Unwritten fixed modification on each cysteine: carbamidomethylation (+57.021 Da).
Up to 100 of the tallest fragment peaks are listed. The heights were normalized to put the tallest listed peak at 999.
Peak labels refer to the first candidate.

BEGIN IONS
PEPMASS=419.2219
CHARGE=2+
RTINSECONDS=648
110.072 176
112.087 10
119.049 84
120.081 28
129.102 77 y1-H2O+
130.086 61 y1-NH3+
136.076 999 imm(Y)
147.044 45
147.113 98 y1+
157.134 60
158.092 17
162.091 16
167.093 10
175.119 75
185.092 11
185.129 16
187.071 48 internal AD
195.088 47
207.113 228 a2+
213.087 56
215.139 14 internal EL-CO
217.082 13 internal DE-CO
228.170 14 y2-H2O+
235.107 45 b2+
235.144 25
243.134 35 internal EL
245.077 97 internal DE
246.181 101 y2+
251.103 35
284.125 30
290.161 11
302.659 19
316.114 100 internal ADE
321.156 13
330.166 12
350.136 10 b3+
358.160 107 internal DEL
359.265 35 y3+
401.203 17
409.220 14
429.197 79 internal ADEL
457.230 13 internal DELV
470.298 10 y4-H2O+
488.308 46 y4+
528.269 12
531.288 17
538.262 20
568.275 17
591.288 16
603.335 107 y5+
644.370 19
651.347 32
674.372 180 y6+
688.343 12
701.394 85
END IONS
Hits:
1) YADELVK [near certain, 99%]
PTMs: none
Explained intensity: 70%
Protein's organism: Brachypodium distachyon
Measured neutral mass: 836.429 Da
Specificity: one end was not made by the enzyme
Order not fixed by the main ion series: none

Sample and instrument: The sample was obtained from Brachypodium distachyon. Sample details: material: leaf; health: healthy; extract: co-immunoprecipitation eluate, in-gel trypsin digest. The protease here was trypsin. Precursors were fragmented using HCD; instrument: Q Exactive HF.